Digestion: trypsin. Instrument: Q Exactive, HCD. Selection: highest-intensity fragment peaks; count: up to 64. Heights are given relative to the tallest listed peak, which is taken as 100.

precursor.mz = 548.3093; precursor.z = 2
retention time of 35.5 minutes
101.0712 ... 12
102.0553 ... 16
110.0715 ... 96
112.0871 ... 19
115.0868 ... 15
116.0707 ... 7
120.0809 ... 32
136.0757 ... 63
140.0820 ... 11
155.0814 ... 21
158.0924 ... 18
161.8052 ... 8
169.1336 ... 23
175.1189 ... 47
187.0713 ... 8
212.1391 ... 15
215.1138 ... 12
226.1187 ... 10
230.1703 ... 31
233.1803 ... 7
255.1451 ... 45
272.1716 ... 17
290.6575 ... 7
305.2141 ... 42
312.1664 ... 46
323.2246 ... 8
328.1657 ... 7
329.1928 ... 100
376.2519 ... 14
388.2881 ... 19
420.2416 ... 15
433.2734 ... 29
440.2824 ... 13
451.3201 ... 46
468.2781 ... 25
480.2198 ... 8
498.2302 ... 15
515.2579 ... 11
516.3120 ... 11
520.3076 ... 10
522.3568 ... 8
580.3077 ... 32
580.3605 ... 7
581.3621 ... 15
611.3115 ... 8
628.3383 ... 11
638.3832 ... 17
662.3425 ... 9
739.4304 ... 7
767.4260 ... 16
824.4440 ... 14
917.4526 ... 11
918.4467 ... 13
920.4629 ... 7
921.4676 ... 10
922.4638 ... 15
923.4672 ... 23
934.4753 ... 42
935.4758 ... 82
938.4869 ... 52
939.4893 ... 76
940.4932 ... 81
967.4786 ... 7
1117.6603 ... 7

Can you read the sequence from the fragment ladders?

The neutral mass calculated from the precursor m/z 548.3093 and charge 2+ is 1094.604 Da.

y series, C-terminal end first, starting from the mass of water plus a proton (19.018):
y1 175.1189: +156.1011 = R
y2 272.1716: +97.0527 = P
y3 329.1928: +57.0212 = G
y 515.2579: +186.0651 = a gap, perhaps W, or A + D, or E + G
y 628.3383: +113.0804 = L/I
Last y ion to whole peptide (MH+): 467.27 = Y with the terminal +304.21

b ladder, read from the N-terminal end, beginning with a proton (1.007):
b1 468.2781: +467.2708 = Y with the terminal +304.21
b2 581.3621: +113.0840 = L/I
b3 638.3832: +57.0211 = G
b4 767.4260: +129.0428 = E
b5 824.4440: +57.0180 = G
Taking water and the last b ion from MH+ leaves 253.16 = a gap, perhaps P + R

The sequence assigned to this spectrum is [+304.2071]-YLGEGPR, and its computed mass is 1094.604 Da. Note that the steps do not separate L from I.

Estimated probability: 99%
Identified fragments: 175.12: y1 +R, 272.17: y2 +P, 329.19: y3 +G, 515.26: y5 +GE, 628.34: y6 +L, 468.28: b1 +[+304.2071]-Y, 581.36: b2 +L, 638.38: b3 +G, 767.43: b4 +E, 824.44: b5 +G, 158.09: y1-17, 255.15: y2-17, 312.17: y3-17, 498.23: y5-17, 611.31: y6-17, 440.28: a1, 739.43: a4, 102.06: Imm-E, 112.09: Imm-R-17, 136.08: Imm-Y, 305.21: intact tag